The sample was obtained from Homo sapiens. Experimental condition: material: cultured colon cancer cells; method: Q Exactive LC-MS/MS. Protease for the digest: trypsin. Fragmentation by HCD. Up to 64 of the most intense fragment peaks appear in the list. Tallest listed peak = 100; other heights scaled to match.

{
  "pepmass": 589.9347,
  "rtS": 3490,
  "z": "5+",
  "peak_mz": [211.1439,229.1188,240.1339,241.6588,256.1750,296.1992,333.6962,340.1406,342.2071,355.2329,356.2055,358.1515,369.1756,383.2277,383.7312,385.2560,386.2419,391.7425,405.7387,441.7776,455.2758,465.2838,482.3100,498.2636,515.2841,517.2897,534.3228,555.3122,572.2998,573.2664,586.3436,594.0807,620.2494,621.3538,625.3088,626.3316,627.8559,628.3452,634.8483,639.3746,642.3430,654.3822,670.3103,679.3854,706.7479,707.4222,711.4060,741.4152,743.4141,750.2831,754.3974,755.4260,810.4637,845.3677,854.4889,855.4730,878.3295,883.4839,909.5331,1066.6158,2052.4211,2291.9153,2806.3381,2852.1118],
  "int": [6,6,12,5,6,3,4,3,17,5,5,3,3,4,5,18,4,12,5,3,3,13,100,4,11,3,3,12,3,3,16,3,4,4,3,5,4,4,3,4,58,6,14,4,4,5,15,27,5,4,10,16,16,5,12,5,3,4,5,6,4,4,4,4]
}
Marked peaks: y3 +PLR 385.2560 | y4 +P 482.3100 | y4++ 241.6588 | y5 +C(+57.02) 642.3430 | y6 +V 741.4152 | y7 +L 854.4889 | b3 +KEK 386.2419 | b4 +E 515.2841 | b6 +PV 711.4060 | b6++ 356.2055 | b7 +V 810.4637 | b7++ 405.7387 | b8 +V 909.5331 | b8++ 455.2758 | y4-NH3 465.2838 | y5-NH3 625.3088 | b2-H2O 240.1339 | b4-NH3 498.2636 | internal PI 211.1439 | internal VE 229.1188 | internal PVV 296.1992
Possible identities:
1. KEKEPVVVETVEEKKEPILVC(+57.02)PPLR (0.90)
Modified residues: carbamidomethylation on C21
Molecular formula: C132H225N33O40S
Monoisotopic mass: 2944.6307 Da
Precursor error: +2.2 ppm
Protein's organism: Homo sapiens
Residues the ladder does not order: K1-K3, P5-V6, E9-I18, P23-R25